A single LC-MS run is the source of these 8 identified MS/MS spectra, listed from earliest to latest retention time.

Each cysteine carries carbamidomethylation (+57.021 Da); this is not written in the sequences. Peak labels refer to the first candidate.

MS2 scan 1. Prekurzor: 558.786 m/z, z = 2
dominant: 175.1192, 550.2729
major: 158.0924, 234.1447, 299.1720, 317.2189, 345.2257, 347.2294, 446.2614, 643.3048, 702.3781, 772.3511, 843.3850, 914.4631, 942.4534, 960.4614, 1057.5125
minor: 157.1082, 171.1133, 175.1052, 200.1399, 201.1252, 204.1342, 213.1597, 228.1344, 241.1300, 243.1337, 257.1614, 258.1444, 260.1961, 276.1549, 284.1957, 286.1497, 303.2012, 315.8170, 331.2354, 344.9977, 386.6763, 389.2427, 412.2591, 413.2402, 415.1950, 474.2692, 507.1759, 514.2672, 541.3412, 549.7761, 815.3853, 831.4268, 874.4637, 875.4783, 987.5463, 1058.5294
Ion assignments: {"175.1192": "y1", "345.2257": "y3", "474.2692": "y4", "702.3781": "y6", "831.4268": "y7", "960.4614": "y8", "286.1497": "b2", "415.1950": "b3", "514.2672": "b4", "643.3048": "b5", "772.3511": "b6", "386.6763": "b6++", "843.3850": "b7", "942.4534": "b8", "157.1082": "y1-H2O", "158.0924": "y1-NH3", "257.1614": "y2-NH3", "815.3853": "a7", "914.4631": "a8", "549.7761": "prec-H2O++", "550.2729": "prec-NH3++", "171.1133": "int AV"}
Sequences that fit: {"REEVEEAVR": 0.99}
Modifications: none | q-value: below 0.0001 | Observed mass: 1115.557 Da | Order not fixed by the main ion series: none

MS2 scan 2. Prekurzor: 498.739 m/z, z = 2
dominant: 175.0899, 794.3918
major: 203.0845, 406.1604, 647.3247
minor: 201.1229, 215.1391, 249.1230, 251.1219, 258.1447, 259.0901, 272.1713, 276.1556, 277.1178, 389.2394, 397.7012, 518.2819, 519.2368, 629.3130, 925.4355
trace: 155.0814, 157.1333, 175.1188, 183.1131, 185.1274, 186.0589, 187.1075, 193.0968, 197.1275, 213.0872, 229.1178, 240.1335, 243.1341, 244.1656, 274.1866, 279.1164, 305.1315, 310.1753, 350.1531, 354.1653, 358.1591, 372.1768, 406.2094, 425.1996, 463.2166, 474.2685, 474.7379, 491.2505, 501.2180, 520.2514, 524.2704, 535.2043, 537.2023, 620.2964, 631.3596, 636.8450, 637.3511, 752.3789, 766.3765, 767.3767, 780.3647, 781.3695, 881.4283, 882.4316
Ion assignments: {"276.1556": "y2", "389.2394": "y3", "518.2819": "y4", "647.3247": "y5", "794.3918": "y6", "397.7012": "y6++", "925.4355": "y7", "463.2166": "y7++", "203.0845": "b2", "350.1531": "b3", "258.1447": "y2-H2O", "629.3130": "y5-H2O", "175.0899": "a2", "215.1391": "int EI-CO", "243.1341": "int EI", "249.1230": "int FE-CO", "251.1219": "int MF-CO", "259.0901": "int EE", "277.1178": "int FE", "279.1164": "int MF", "354.1653": "int EEI-H2O", "372.1768": "int EEI", "406.1604": "int FEE", "501.2180": "int EEIE", "537.2023": "int MFEE"}
Sequences that fit: {"AMFEEIEK": 0.99}
Modifications: none | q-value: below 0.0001 | Observed mass: 995.463 Da | Order not fixed by the main ion series: E7-K8

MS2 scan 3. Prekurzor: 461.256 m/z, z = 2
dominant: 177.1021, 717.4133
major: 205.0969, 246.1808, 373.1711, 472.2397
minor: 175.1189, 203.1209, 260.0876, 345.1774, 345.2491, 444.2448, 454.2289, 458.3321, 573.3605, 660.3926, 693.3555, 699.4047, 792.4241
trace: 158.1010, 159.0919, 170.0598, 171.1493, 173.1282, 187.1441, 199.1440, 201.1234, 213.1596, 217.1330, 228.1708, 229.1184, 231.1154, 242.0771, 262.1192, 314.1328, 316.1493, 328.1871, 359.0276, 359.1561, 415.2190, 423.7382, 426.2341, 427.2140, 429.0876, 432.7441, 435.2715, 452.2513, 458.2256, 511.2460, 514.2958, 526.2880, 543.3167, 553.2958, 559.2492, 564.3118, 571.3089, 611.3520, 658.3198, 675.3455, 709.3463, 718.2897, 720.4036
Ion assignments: {"246.1808": "y2", "345.2491": "y3", "458.3321": "y4", "573.3605": "y5", "660.3926": "y6", "717.4133": "y7", "432.7441": "y8++", "205.0969": "b2", "262.1192": "b3", "228.1708": "y2-H2O", "699.4047": "y7-H2O", "423.7382": "y8-H2O++", "559.2492": "b6-H2O", "658.3198": "b7-H2O", "177.1021": "a2", "452.2513": "prec-H2O++", "171.1493": "int VV-CO", "199.1440": "int VV", "201.1234": "int DL-CO", "213.1596": "int LV", "229.1184": "int DL", "242.0771": "int GSD-H2O", "260.0876": "int GSD", "316.1493": "int SDL", "328.1871": "int DLV", "373.1711": "int GSDL", "415.2190": "int SDLV"}
Sequences that fit: {"GFGSDLVVK": 0.99}
Modifications: none | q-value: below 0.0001 | Observed mass: 920.497 Da | Order not fixed by the main ion series: V8-K9
Probably mixed in: MVEEFIR, 2+, precursor 462.24. Ions: y1 175.1189, b2 231.1154, y3 435.2715, y4 564.3118, y5 693.3555, y6 792.4241

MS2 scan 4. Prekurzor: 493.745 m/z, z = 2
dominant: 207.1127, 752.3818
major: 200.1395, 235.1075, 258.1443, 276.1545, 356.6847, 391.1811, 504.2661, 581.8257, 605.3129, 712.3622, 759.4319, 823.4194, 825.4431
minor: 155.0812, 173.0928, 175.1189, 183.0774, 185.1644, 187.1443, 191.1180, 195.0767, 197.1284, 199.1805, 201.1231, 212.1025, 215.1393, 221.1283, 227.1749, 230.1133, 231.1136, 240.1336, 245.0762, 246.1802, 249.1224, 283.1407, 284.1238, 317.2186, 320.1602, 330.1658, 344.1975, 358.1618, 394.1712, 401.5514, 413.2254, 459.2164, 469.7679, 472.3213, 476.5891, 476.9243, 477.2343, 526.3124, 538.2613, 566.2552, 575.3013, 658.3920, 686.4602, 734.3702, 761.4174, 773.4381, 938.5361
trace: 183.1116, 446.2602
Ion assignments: {"276.1545": "y2", "391.1811": "y3", "504.2661": "y4", "605.3129": "y5", "752.3818": "y6", "823.4194": "y7", "235.1075": "b2", "258.1443": "y2-H2O", "734.3702": "y6-H2O", "207.1127": "a2", "187.1443": "int TI-CO", "197.1284": "int TI-H2O", "215.1393": "int TI", "221.1283": "int FT-CO", "231.1136": "int FT-H2O", "245.0762": "int DE", "249.1224": "int FT", "320.1602": "int AFT", "330.1658": "int TID", "358.1618": "int IDE", "477.2343": "int FTID"}
Sequences that fit: {"YAFTIDEK": 0.99}
Modifications: none | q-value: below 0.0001 | Observed mass: 985.475 Da | Order not fixed by the main ion series: E7-K8
Probably mixed in: EATQILIHEEGIK, 3+, precursor 494.27. Ions: y3 317.2186, y4 446.2602, y5 575.3013, y6 712.3622, y7 825.4431, y8 938.5361

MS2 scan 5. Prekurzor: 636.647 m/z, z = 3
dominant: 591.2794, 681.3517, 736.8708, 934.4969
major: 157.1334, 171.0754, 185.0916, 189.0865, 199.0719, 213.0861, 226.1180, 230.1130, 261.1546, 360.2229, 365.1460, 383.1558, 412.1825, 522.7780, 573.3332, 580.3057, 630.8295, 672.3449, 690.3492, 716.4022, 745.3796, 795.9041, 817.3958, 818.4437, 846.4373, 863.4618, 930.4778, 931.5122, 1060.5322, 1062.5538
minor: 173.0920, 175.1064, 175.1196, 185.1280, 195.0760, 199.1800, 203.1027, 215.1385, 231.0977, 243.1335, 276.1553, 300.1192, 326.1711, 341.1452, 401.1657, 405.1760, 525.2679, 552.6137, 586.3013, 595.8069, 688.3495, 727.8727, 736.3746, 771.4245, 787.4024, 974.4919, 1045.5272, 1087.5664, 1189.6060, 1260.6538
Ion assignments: {"276.1553": "y2", "591.2794": "y5", "690.3492": "y6", "818.4437": "y7", "1189.6060": "y10", "1260.6538": "y11", "630.8295": "y11++", "681.3517": "y12++", "745.3796": "y13++", "795.9041": "y14++", "846.4373": "y15++", "672.3449": "y6-H2O", "586.3013": "y10-H2O++", "736.3746": "y13-H2O++", "736.8708": "y13-NH3++", "199.0719": "b2-H2O", "300.1192": "b3-H2O", "401.1657": "b4-H2O", "189.0865": "a2", "173.0920": "int TA", "175.1064": "int TT-CO", "185.0916": "int PS", "203.1027": "int TT", "215.1385": "int EL-CO", "230.1130": "int TQ", "243.1335": "int EL"}
Sequences that fit: {"ESTTQTAEELKVPSMEK": 0.99}
Modifications: none | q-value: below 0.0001 | Observed mass: 1906.919 Da | Order not fixed by the main ion series: E1-S2, E8-L10, P13-M15, E16-K17

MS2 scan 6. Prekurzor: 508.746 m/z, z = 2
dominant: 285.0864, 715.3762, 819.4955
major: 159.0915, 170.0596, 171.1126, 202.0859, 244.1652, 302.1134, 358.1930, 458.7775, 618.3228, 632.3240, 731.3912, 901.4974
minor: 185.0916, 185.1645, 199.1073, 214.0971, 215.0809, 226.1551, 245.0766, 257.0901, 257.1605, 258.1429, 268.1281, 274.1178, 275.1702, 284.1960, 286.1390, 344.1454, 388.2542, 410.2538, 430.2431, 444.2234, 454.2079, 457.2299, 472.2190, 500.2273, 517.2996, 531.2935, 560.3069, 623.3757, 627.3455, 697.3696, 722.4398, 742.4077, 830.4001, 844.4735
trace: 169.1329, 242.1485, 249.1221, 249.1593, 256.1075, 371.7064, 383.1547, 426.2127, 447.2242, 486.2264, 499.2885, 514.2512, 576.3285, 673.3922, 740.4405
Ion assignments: {"244.1652": "y2", "430.2431": "y3", "531.2935": "y4", "618.3228": "y5", "715.3762": "y6", "358.1930": "y6++", "830.4001": "y7", "302.1134": "b2", "226.1551": "y2-H2O", "697.3696": "y6-H2O", "274.1178": "a2", "500.2273": "prec-NH3++", "268.1281": "int PST-H2O", "286.1390": "int PST", "472.2190": "int PSTW", "159.0915": "imm W"}
Sequences that fit: {"WDPSTWPK": 0.99}
Modifications: none | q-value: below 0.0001 | Observed mass: 1015.477 Da | Order not fixed by the main ion series: P7-K8
Probably mixed in: LGLVDELQK, 2+, precursor 507.80. Ions: b2 171.1126, y2 275.1702, b3 284.1960, y3 388.2542, y4 517.2996, y5 632.3240, y6 731.3912, y7 844.4735, y8 901.4974

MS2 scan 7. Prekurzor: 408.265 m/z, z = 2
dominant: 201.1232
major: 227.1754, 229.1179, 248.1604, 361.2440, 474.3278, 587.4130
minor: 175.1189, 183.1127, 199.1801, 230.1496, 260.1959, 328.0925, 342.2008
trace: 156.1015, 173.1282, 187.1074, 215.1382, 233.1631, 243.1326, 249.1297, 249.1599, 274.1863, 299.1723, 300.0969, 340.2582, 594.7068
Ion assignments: {"248.1604": "y2", "361.2440": "y3", "474.3278": "y4", "587.4130": "y5", "229.1179": "b2", "342.2008": "b3", "230.1496": "y2-H2O", "201.1232": "a2", "199.1801": "int LI-CO", "215.1382": "int LT", "227.1754": "int LI", "340.2582": "int LIL"}
Sequences that fit: {"DLILLTK": 0.99}
Modifications: none | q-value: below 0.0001 | Observed mass: 814.515 Da | Order not fixed by the main ion series: D1-L2, T6-K7

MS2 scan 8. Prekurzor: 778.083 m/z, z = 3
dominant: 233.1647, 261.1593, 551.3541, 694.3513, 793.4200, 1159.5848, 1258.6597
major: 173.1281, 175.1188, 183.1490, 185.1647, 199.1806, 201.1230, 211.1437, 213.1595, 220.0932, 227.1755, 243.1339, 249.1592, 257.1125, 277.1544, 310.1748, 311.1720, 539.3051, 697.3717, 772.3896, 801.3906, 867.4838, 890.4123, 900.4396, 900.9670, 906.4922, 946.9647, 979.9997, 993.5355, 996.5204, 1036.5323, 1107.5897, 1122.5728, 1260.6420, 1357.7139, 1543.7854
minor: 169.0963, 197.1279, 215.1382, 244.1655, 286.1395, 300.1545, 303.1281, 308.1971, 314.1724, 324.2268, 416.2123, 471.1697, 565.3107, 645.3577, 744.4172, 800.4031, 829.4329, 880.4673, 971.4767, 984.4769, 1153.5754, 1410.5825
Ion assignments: {"175.1188": "y1", "539.3051": "y4", "697.3717": "y6", "867.4838": "y8", "996.5204": "y9", "1159.5848": "y10", "1258.6597": "y11", "1357.7139": "y12", "1543.7854": "y14", "772.3896": "y14++", "900.9670": "y17++", "979.9997": "y19++", "1036.5323": "y20++", "261.1593": "b2", "971.4767": "y19-NH3++", "233.1647": "a2", "173.1281": "int IS-CO", "201.1230": "int IS", "286.1395": "int GEV", "300.1545": "int IGE", "303.1281": "int SASG"}
Sequences that fit: {"LFISASGIGEVVYEGLSAHNLR": 0.99}
Modifications: none | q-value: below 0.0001 | Observed mass: 2331.227 Da | Order not fixed by the main ion series: L1-F2, S4-A5, S6-I8, G9-E10, G15-L16, S17-A18, H19-L21

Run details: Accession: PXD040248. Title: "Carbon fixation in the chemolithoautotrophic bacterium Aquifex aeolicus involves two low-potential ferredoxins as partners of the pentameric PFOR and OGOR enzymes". Species: Aquifex aeolicus. Sample conditions: strain: VF5; material: cells; medium: SME mineral medium with thiosulfate under H2/CO2; time: late exponential phase; extract: total protein extract (5% SDS), S-Trap digestion. Peptides were produced with trypsin as the protease. The fragmentation method was HCD, and the measurements were made on Q Exactive.